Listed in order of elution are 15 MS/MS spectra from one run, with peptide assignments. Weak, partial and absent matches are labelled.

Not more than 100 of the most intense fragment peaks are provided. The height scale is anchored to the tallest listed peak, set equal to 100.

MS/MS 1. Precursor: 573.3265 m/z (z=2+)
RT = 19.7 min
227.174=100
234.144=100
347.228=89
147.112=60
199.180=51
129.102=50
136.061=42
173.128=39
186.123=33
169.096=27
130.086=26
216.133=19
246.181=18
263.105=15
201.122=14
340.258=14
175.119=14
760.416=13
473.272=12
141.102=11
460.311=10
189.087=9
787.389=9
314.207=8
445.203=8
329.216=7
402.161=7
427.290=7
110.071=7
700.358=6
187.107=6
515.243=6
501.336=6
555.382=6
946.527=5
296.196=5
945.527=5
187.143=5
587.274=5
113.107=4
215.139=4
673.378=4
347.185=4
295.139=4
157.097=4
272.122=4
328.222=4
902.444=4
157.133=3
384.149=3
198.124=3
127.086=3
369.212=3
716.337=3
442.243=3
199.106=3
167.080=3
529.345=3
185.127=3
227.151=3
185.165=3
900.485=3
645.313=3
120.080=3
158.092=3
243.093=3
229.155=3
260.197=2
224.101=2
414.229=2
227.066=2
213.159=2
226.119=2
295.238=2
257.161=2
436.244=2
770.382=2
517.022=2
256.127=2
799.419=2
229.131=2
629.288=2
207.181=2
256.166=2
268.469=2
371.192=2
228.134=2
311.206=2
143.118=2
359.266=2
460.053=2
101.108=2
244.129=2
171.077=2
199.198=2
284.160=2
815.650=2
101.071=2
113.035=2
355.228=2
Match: SIK(+57.02)SGDAAIVK
Probability: 0.70
Annotated peaks: 101.108 Imm-K, 129.102 y1-H2O, 130.086 y1-NH3, 147.112 y1, 173.128 a2, 201.122 b2, 229.155 y2-NH3, 246.181 y2, 256.166 internal-AAI, 359.266 y3, 369.212 b3-NH3, 371.192 internal-DAAI, 445.203 internal-K(+57.02)SGD, 473.272 b4, 501.336 y5, 645.313 b6, 673.378 y7, 760.416 y8, 770.382 b8-NH3, 787.389 b8, 900.485 b9, 945.527 y9, 946.527 y9 isotope

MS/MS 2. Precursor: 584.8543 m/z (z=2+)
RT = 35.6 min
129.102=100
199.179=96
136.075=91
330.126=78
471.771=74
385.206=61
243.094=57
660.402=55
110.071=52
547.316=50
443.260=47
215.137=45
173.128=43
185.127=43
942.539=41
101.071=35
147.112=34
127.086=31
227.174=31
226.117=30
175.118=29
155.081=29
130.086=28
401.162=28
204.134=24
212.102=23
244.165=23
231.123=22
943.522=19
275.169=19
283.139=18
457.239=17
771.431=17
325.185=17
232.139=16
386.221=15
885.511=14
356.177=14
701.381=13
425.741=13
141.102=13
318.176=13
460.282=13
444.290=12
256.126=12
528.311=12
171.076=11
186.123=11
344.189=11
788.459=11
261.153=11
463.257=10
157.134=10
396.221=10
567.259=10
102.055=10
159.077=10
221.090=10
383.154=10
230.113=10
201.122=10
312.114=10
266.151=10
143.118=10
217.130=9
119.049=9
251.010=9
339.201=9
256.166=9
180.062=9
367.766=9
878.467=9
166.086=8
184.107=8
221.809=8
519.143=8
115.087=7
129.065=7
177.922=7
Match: LLGPQLSK(+57.02)AGK
Probability: 0.90
PTMs: carbamidomethylation on K8; Chemical formula: C52H93N15O15; Theoretical neutral mass: 1167.6976 Da; Precursor error: -3.0 ppm; Cleavages seen: 10 of 10
Annotated peaks: 101.071 Imm-Q, 129.102 y1-H2O, 130.086 y1-NH3, 147.112 y1, 186.123 y2-H2O, 199.179 a2, 204.134 y2, 227.174 b2, 275.169 y3, 283.139 internal-GPQ, 339.201 internal-PQL, 344.189 internal-SK(+57.02)A, 386.221 y7-NH3^2+, 396.221 internal-LGPQ, 443.260 y8^2+, 460.282 y4, 463.257 y9-NH3^2+, 471.771 y9^2+, 528.311 y10^2+, 547.316 y5, 660.402 y6, 771.431 y7-NH3, 788.459 y7, 885.511 y8, 942.539 y9

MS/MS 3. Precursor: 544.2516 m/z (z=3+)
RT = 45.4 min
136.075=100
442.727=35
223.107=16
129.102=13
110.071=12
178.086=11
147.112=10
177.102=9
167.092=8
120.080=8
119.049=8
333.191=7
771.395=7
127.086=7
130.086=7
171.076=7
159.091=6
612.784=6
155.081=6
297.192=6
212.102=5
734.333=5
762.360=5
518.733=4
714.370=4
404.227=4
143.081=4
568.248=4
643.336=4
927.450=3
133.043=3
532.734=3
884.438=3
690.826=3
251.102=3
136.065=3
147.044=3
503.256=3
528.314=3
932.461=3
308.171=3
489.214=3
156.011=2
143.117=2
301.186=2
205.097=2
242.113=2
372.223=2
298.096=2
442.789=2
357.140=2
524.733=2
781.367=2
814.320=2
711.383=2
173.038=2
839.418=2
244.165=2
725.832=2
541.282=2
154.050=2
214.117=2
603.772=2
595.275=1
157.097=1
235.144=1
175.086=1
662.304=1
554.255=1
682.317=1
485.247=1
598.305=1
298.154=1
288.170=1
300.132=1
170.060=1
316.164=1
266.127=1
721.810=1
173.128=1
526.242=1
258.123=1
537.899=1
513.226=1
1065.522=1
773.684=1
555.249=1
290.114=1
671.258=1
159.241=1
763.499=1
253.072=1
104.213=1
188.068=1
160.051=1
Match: YSGVC(+57.02)HTDLH(+57.02)AWK
Probability: 0.65
Annotated peaks: 110.071 Imm-H, 129.102 y1-H2O, 130.086 y1-NH3, 133.043 Imm-C(cam), 136.075 Imm-Y, 147.112 y1, 157.097 internal-GV, 159.091 Imm-W, 223.107 a2, 251.102 b2, 258.123 internal-AW, 290.114 b3-H2O, 298.096 internal-C(+57.02)H, 308.171 internal-LH(+57.02), 316.164 y2-NH3, 333.191 y2, 404.227 y3, 598.305 y4, 603.772 y9-H2O^2+, 612.784 y9^2+, 662.304 y10^2+, 682.317 y11-NH3^2+, 690.826 y11^2+, 711.383 y5, 725.832 y12-NH3^2+, 734.333 y12^2+, 927.450 y7

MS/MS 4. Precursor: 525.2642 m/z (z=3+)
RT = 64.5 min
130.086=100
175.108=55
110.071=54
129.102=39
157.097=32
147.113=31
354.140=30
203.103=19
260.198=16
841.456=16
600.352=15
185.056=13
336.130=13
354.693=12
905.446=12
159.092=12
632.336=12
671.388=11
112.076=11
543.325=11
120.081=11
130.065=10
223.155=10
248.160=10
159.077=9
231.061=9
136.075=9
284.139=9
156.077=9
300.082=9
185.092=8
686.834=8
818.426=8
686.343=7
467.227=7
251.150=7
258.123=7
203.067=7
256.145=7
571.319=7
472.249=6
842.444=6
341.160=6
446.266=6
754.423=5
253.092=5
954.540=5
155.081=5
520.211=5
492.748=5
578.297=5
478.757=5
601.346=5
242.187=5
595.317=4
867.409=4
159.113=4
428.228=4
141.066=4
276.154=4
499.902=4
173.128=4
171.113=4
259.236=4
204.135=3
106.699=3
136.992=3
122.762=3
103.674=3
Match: VTTDHISM(+15.99)AGPWLK at M+2
Probability: 0.99
PTMs: oxidation on M8; Chemical formula: C70H110N18O21S; Theoretical neutral mass: 1570.7814 Da; Cleavages seen: 9 of 13
Annotated peaks: 110.071 Imm-H, 129.102 y1-H2O, 130.086 y1-NH3, 147.113 y1, 159.092 Imm-W, 173.128 a2, 242.187 y2-H2O, 260.198 y2, 336.130 internal-TDH-H2O, 341.160 internal-GPW, 354.140 internal-TDH, 467.227 internal-TDHI, 543.325 y4, 578.297 y10^2+, 600.352 y5, 671.388 y6, 686.343 y12^2+, 754.423 y7-CH4SO, 818.426 y7, 841.456 y8-CH4SO, 905.446 y8, 954.540 y9-CH4SO

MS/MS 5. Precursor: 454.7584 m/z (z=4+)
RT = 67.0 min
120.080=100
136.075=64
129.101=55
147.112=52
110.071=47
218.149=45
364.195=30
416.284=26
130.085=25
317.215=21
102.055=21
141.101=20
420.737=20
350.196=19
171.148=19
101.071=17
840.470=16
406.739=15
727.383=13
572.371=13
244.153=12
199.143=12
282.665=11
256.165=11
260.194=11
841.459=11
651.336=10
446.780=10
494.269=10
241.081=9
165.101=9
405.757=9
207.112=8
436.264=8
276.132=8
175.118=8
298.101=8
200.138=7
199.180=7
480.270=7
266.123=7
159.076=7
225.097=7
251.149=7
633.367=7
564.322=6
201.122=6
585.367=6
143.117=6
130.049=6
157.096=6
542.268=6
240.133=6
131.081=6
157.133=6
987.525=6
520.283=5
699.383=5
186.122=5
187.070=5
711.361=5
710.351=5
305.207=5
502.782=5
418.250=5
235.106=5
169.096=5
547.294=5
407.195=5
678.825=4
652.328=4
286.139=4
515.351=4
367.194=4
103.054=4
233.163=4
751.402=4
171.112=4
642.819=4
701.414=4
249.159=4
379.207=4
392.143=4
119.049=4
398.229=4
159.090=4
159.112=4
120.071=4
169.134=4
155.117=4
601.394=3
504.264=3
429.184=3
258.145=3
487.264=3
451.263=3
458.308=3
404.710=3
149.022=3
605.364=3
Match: K(+57.02)IHQYLFQEGVVVAK
Probability: 0.75
Annotated peaks: 101.071 Imm-Q, 102.055 Imm-E, 110.071 Imm-H, 120.080 Imm-F, 129.101 y1-H2O, 130.085 y1-NH3, 136.075 Imm-Y, 141.101 b2-H2O^2+, 143.117 internal-VA-CO, 147.112 y1, 157.096 internal-GV, 159.076 internal-EG-CO, 159.112 y3^2+, 171.112 internal-VA, 171.148 internal-VV-CO, 187.070 internal-EG, 199.143 internal-VV, 200.138 y2-H2O, 201.122 y2-NH3, 218.149 y2, 251.149 internal-IH, 256.165 internal-GVV, 266.123 internal-HQ, 276.132 internal-FQ, 282.665 b4^2+, 286.139 internal-EGV, 317.215 y3, 364.195 b5^2+, 379.207 internal-IHQ, 416.284 y4, 418.250 b3-H2O, 420.737 b6^2+, 429.184 internal-HQY, 436.264 b3, 494.269 b7^2+, 515.351 y5, 542.268 internal-IHQY, 547.294 b4-NH3, 564.322 b4, 572.371 y6, 642.819 b10-NH3^2+, 651.336 b10^2+, 701.414 y7, 710.351 b5-NH3, 727.383 b5, 840.470 b6, 987.525 b7

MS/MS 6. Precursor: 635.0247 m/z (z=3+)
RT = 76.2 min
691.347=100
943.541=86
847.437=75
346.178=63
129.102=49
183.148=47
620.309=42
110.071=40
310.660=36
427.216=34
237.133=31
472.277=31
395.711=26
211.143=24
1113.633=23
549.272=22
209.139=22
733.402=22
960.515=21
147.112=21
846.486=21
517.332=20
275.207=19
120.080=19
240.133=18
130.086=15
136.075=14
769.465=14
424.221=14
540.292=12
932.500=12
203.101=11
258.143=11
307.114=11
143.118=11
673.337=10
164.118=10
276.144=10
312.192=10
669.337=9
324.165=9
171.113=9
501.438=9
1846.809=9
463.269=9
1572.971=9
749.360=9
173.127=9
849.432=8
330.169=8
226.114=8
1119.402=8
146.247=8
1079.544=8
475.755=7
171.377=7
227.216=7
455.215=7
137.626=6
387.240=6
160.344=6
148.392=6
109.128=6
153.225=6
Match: no reliable match

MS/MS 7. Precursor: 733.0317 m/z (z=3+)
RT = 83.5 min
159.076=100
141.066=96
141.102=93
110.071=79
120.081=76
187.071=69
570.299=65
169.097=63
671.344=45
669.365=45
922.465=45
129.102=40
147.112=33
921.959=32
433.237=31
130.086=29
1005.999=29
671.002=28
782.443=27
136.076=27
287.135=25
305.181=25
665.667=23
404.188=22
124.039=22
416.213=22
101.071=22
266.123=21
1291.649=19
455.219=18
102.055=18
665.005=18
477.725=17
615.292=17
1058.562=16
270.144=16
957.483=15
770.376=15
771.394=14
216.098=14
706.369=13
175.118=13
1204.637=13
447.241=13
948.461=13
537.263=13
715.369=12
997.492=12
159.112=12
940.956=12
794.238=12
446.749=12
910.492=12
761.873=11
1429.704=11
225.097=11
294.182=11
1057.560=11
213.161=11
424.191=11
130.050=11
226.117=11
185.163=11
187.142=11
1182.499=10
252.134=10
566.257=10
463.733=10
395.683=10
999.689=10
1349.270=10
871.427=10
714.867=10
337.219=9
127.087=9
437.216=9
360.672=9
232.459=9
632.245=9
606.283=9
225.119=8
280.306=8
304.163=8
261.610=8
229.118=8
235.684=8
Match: GEPATNAQHSFFQLVHQGTK
Probability: 0.99
PTMs: none; Chemical formula: C97H145N29O30; Theoretical neutral mass: 2196.0712 Da; Precursor error: +0.9 ppm; Cleavages seen: 15 of 19
Annotated peaks: 101.071 Imm-Q, 102.055 Imm-E, 110.071 Imm-H, 120.081 Imm-F, 129.102 y1-H2O, 130.086 y1-NH3, 141.102 internal-PA-CO, 147.112 y1, 159.076 a2, 169.097 internal-PA, 187.071 b2, 216.098 internal-TN, 225.097 internal-HS, 252.134 internal-PAT-H2O, 266.123 internal-QH, 270.144 internal-PAT, 287.135 internal-ATN, 305.181 y3, 416.213 y4-NH3, 424.191 internal-AQHS, 433.237 y4, 446.749 y8-H2O^2+, 447.241 y8-NH3^2+, 455.219 internal-PATNA, 570.299 y5, 669.365 y6, 671.002 y18^3+, 706.369 y12-NH3^2+, 714.867 y12^2+, 715.369 y12^2+ isotope, 770.376 y13-NH3^2+, 782.443 y7, 871.427 y15^2+, 910.492 y8, 921.959 y16^2+, 922.465 y16^2+ isotope, 948.461 y17-H2O^2+, 957.483 y17^2+, 997.492 y18-NH3^2+, 1005.999 y18^2+, 1057.560 y9, 1204.637 y10, 1291.649 y11

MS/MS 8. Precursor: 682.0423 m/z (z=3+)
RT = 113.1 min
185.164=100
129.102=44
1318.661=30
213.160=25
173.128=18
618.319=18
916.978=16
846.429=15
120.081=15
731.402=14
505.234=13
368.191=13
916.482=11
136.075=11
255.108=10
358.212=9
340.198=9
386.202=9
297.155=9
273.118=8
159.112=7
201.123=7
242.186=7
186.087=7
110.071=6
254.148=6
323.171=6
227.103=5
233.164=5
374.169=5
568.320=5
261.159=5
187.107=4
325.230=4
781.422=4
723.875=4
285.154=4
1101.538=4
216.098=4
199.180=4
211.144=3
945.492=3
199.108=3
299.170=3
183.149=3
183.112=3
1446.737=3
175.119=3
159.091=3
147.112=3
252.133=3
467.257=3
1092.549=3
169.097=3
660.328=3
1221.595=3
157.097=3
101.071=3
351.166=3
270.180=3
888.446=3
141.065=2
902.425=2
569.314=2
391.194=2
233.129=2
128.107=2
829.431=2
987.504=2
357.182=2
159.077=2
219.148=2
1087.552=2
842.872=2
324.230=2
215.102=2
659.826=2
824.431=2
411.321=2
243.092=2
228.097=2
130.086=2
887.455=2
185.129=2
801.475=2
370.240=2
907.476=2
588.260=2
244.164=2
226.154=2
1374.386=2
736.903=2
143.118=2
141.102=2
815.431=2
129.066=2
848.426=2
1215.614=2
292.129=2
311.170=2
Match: LVGGASLKPEFVDIINSRE
Probability: 0.99
PTMs: none; Chemical formula: C91H150N24O29; Theoretical neutral mass: 2043.1001 Da; Precursor error: +2.5 ppm; Cleavages seen: 12 of 18
Annotated peaks: 101.071 internal-GA-CO, 120.081 Imm-F, 129.066 internal-GA, 129.102 internal-VG-CO, 141.065 internal-AS-H2O, 157.097 internal-VG, 159.077 internal-AS, 173.128 internal-SL-CO, 183.112 internal-SL-H2O, 185.164 a2, 186.087 internal-GGA, 187.107 internal-VD-CO, 199.108 internal-PE-CO, 201.123 internal-SL, 213.160 b2, 215.102 internal-VD, 216.098 internal-GAS, 226.154 internal-KP, 227.103 internal-PE, 242.186 a3, 270.180 b3, 273.118 internal-GGAS, 285.154 internal-VGGA, 374.169 y3-NH3, 391.194 y3, 467.257 b6-H2O, 505.234 y4, 588.260 internal-PEFVD, 618.319 y5, 659.826 y11^2+, 660.328 y11^2+ isotope, 723.875 y12^2+, 731.402 y6, 815.431 y14-NH3^2+, 846.429 y7, 907.476 y17-H2O^2+, 916.482 y17^2+, 916.978 y17^2+ isotope, 945.492 y8, 1092.549 y9, 1221.595 y10, 1318.661 y11, 1446.737 y12

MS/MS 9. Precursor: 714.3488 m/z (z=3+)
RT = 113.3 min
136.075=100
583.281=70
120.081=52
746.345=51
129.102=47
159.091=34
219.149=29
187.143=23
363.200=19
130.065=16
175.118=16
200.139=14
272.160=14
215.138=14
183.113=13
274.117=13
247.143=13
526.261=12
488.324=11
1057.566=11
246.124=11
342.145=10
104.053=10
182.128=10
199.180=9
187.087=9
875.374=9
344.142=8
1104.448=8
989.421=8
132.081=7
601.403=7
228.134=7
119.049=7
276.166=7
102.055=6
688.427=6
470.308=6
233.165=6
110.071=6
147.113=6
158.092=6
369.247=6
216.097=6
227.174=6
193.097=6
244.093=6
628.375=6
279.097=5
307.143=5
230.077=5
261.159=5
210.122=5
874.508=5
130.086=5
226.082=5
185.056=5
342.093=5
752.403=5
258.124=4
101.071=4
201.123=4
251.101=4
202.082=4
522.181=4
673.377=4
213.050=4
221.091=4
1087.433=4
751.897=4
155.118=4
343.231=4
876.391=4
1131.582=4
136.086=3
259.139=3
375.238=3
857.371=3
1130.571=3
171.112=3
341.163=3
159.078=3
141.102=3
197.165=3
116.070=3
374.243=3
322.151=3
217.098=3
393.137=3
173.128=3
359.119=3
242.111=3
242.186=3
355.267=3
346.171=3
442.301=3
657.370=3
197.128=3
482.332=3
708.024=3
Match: no reliable match

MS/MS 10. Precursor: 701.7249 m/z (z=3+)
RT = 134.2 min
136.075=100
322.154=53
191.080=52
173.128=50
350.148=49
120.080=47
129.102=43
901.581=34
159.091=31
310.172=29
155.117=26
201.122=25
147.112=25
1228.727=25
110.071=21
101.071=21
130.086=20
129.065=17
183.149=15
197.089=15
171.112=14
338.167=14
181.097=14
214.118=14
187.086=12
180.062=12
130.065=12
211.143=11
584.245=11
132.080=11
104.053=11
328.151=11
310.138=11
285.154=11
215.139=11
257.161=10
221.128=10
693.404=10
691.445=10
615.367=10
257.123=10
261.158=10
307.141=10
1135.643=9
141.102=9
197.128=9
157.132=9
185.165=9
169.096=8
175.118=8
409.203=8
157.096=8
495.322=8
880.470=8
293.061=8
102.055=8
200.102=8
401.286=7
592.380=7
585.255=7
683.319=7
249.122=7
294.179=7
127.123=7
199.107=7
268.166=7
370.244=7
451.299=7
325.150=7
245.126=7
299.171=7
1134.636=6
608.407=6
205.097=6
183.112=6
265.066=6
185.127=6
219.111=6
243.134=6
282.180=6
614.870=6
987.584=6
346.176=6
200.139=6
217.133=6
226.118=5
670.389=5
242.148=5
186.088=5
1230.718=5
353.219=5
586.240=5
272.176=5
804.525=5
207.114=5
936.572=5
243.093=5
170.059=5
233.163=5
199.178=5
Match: YWLGVGAQPTEPIVK(+57.02)LFK
Probability: 0.40
Annotated peaks: 101.071 Imm-Q, 102.055 Imm-E, 120.080 Imm-F, 129.102 y1-H2O, 130.086 y1-NH3, 136.075 Imm-Y, 147.112 y1, 159.091 Imm-W, 214.118 internal-GVG, 257.123 internal-GAQ, 285.154 internal-GVGA, 294.179 y2, 310.138 internal-PTE-H2O, 322.154 a2, 328.151 internal-PTE, 350.148 b2, 451.299 y7^2+, 495.322 internal-PIVK(+57.02), 592.380 y4, 608.407 internal-PIVK(+57.02)L, 614.870 y10^2+, 670.389 y11-NH3^2+, 691.445 y5, 804.525 y6, 901.581 y7, 1228.727 y10

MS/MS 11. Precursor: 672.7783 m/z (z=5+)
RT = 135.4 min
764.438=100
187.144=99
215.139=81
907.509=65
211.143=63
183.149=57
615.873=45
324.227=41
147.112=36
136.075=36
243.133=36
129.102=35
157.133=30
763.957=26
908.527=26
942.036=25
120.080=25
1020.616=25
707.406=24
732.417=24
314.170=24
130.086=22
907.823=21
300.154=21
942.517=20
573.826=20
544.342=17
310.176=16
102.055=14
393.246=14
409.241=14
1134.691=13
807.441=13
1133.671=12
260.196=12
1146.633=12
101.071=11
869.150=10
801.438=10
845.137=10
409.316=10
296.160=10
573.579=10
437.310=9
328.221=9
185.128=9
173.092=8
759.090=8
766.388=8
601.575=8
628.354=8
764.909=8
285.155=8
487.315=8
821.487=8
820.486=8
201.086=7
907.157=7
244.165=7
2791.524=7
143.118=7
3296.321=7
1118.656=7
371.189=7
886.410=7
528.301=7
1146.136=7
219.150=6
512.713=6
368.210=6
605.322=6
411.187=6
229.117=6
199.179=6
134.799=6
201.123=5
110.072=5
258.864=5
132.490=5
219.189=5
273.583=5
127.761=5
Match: TLLEAIDAIEPPTRPTDK(+57.02)PLRLPLQDVYK
Probability: 0.30
Annotated peaks: 101.071 Imm-Q, 102.055 Imm-E, 129.102 y1-H2O, 130.086 y1-NH3, 136.075 Imm-Y, 147.112 y1, 187.144 a2, 215.139 b2, 296.160 internal-PPT, 300.154 internal-AID, 310.176 y2, 314.170 internal-LEA, 324.227 internal-LPL, 328.221 b3, 371.189 internal-AIDA, 409.241 y3, 528.301 b5, 763.957 y12^2+, 764.438 y19^3+, 807.441 y20^3+, 845.137 y21^3+, 907.157 y23^3+, 1146.136 y19^2+, 1146.633 y19^2+ isotope

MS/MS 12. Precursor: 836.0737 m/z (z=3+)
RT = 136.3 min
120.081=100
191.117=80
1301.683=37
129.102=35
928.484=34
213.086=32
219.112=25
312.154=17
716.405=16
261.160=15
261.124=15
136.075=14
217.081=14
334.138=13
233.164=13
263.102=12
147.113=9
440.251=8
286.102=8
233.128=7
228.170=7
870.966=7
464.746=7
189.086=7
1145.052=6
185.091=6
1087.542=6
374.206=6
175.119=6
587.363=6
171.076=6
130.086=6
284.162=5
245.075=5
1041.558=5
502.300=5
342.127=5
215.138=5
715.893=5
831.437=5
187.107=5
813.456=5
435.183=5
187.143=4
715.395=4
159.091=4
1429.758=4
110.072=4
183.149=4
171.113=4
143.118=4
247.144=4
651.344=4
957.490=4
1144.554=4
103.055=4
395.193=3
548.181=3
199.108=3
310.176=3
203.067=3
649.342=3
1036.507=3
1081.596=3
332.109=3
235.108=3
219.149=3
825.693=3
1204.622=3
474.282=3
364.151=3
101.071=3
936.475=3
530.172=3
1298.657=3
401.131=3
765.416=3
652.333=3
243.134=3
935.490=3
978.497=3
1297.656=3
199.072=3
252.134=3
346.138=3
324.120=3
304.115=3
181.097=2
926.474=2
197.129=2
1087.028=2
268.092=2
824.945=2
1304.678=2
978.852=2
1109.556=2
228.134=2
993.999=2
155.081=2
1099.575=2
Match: unassigned

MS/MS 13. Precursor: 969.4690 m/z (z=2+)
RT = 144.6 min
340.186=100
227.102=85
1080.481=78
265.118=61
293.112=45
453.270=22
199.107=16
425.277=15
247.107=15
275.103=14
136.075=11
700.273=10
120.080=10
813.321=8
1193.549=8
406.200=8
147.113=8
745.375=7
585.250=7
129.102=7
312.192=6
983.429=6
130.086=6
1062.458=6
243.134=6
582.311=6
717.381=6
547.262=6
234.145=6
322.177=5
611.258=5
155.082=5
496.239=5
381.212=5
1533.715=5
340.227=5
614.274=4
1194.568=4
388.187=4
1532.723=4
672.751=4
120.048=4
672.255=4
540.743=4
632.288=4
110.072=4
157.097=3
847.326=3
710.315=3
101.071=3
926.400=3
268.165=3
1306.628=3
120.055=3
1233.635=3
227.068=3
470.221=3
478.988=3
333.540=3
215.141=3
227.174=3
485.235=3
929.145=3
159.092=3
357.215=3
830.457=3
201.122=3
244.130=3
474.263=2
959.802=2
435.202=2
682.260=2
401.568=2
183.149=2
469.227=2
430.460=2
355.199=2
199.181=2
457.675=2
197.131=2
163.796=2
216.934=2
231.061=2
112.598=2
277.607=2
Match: unidentified

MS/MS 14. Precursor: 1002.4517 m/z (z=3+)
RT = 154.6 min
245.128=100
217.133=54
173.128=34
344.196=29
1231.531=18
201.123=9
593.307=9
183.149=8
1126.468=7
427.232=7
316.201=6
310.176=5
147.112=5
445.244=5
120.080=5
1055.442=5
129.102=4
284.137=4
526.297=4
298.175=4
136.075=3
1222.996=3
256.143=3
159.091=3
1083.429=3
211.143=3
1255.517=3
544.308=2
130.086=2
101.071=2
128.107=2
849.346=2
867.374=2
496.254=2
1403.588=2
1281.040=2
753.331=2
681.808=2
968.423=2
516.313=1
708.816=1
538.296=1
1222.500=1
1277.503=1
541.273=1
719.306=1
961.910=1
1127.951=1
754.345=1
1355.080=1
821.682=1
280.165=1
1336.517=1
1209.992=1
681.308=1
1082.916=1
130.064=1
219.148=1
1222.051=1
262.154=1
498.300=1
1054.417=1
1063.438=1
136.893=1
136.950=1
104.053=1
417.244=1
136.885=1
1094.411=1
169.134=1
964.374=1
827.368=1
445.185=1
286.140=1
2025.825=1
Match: TVPFVPISGWNGDNMIEASTNC(+57.02)PWYK plus a sodium ion in place of a proton (+21.982 Da), site not determined
Probability: 0.90
Annotated peaks: 104.053 Imm-M, 120.080 Imm-F, 129.102 y1-H2O, 130.086 y1-NH3, 136.075 Imm-Y, 147.112 y1, 159.091 Imm-W, 173.128 a2, 201.123 b2, 280.165 b3-H2O, 298.175 b3, 310.176 y2, 344.196 internal-VPF, 427.232 b4-H2O, 445.244 b4, 496.254 y3, 516.313 a5, 526.297 b5-H2O, 541.273 internal-PISGW, 544.308 b5, 593.307 y4, 753.331 y5, 867.374 y6, 968.423 y7, 1054.417 y17^2+, 1055.442 y8, 1126.468 y19^2+, 1222.500 y21-H2O^2+, 1222.996 y21-NH3^2+, 1231.531 y21^2+, 1255.517 y10, 1281.040 y22^2+

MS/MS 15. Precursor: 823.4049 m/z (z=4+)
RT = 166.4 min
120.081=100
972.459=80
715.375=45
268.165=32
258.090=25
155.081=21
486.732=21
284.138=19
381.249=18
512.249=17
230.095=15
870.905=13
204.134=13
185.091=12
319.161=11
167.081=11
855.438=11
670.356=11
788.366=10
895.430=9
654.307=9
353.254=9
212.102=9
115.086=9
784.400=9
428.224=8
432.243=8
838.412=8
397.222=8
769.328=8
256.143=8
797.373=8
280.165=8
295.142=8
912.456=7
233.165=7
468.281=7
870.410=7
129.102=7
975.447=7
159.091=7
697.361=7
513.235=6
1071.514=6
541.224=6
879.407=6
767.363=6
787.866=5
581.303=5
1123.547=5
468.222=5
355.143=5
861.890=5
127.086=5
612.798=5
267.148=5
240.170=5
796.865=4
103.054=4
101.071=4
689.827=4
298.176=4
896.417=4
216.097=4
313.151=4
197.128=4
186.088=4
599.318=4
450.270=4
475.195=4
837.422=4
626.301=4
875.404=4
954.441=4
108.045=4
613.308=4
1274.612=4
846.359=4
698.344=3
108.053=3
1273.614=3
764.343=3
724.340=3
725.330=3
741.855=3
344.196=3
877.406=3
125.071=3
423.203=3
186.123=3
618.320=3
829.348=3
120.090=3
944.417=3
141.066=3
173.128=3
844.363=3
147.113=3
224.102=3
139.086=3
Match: PGLLSMANAGPNTNGSQFFITTVPC(+57.02)PWLDGK
Probability: 0.99
PTMs: carbamidomethylation on C25; Chemical formula: C147H224N38O44S2; Theoretical neutral mass: 3289.5900 Da; Precursor error: +0.1 ppm; Cleavages seen: 20 of 30
Annotated peaks: 101.071 Imm-Q, 120.081 Imm-F, 127.086 a2, 129.102 y1-H2O, 147.113 y1, 155.081 b2, 159.091 Imm-W, 186.088 internal-AN, 186.123 y2-H2O, 197.128 internal-VP, 204.134 y2, 212.102 internal-PN, 216.097 internal-NT, 230.095 internal-PC(+57.02)-CO, 240.170 a3, 256.143 internal-PW-CO, 258.090 internal-PC(+57.02), 267.148 internal-FF-CO, 268.165 b3, 280.165 internal-TVP-H2O, 284.138 internal-PW, 295.142 internal-FF, 298.176 internal-TVP, 313.151 internal-PNT, 319.161 y3, 353.254 a4, 355.143 internal-PC(+57.02)P, 381.249 b4, 397.222 internal-PWL, 423.203 internal-QFF, 432.243 y4, 450.270 b5-H2O, 468.281 b5, 486.732 y8^2+, 512.249 internal-PWLD, 541.224 internal-PC(+57.02)PW, 581.303 b6-H2O, 599.318 b6, 618.320 y5, 654.307 internal-PC(+57.02)PWL, 670.356 b7, 697.361 y6-H2O, 698.344 y6-NH3, 715.375 y6, 767.363 b8-NH3, 769.328 internal-PC(+57.02)PWLD, 784.400 b8, 837.422 b9-H2O, 838.412 b9-NH3, 855.438 b9, 875.404 y7, 895.430 b10-NH3, 912.456 b10, 954.441 y8-H2O, 972.459 y8, 1071.514 y9, 1123.547 b12, 1273.614 y11, 1274.612 y11 isotope

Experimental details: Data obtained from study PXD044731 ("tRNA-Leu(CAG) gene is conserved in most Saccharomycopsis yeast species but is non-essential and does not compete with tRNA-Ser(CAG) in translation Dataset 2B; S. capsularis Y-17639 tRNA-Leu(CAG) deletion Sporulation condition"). The biological source of the sample is Saccharomycopsis capsularis. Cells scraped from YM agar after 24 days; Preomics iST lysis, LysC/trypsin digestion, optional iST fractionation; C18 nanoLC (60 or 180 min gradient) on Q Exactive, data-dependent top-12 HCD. Experimental condition: strain: NRRL Y-17639; genotype: tRNA-Leu(CAG) deletion; material: cells; treatment: sporulation condition; medium: YM agar; time: 24 days at 25 °C. Protease for the digest: trypsin. These are HCD spectra acquired on Q Exactive.